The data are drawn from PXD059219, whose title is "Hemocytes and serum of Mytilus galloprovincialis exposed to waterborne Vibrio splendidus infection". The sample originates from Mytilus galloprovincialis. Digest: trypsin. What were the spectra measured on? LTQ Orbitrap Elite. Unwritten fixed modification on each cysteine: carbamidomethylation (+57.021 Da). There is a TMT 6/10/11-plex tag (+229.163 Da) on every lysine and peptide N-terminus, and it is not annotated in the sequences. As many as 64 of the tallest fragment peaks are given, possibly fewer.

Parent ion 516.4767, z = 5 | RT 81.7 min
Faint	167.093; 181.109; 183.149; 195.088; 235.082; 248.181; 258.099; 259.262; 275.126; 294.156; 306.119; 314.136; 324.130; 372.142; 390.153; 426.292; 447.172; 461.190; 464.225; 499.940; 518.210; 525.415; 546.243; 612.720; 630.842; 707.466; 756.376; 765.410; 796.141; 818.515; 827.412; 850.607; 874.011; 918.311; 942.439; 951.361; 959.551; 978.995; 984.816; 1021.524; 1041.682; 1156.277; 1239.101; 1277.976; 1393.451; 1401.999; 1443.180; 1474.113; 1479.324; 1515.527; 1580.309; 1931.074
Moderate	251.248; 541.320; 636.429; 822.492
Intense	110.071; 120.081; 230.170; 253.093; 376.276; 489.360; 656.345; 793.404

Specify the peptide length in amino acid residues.
19 residues in total.

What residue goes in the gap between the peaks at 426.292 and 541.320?
The observed gap, 115.028, agrees with the residue mass of aspartate (D), 115.027.

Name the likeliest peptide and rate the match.
PVDDHHDAPIVGHHDAFLK
How sure: very strong

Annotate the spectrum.
110.071 [imm. H], 120.081 [imm. F], 167.093 [int(GH-CO)], 195.088 [int(GH)], 230.170 [cleaved tag], 253.093 [int(DH)], 275.126 [int(HH)], 294.156 [int(VGH)], 324.130 [int(HDA)], 376.276 [y1], 390.153 [int(DHH)], 426.292 [b2], 447.172 [int(GHHD)], 461.190 [int(HHDA)], 489.360 [y2], 541.320 [b3], 636.429 [y3], 656.345 [b4], 707.466 [y4], 765.410 [a5], 793.404 [b5], 822.492 [y5], 959.551 [y6]